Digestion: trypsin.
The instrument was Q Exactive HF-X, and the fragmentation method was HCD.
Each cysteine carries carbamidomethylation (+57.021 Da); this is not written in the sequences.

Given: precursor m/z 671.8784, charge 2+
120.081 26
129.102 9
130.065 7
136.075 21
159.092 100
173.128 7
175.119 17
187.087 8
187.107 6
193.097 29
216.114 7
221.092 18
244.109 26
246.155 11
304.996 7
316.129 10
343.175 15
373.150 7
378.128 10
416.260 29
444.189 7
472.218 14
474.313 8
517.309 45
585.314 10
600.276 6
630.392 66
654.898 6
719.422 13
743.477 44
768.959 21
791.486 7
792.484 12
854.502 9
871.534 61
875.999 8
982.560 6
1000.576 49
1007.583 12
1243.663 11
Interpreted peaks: y1+ = 175.119; y2+ = 246.155; y4+ = 416.260; y5+ = 517.309; y6+ = 630.392; y7+ = 743.477; y8+ = 871.534; y9+ = 1000.576; b3+ = 343.175; b4+ = 472.218; b5+ = 600.276; y8-NH3+ = 854.502; y9-H2O+ = 982.560; y10-NH3++ = 585.314; a2+ = 129.102; int GW-CO = 216.114; int GW = 244.109; int WE = 316.129; int GWE = 373.150; int WEQ = 444.189; imm W = 159.092
Leading candidate: VGWEQLLTGIAR
Conf.: very strong
Close rivals: none
Modified residues: none | Elemental formula: C61H99N17O17 | Monoisotopic mass: 1341.7405 Da | Error: +1.3 ppm | Share of listed intensity explained: 70% | Bonds covered: 8 of 11 | Measured neutral mass: 1341.742 Da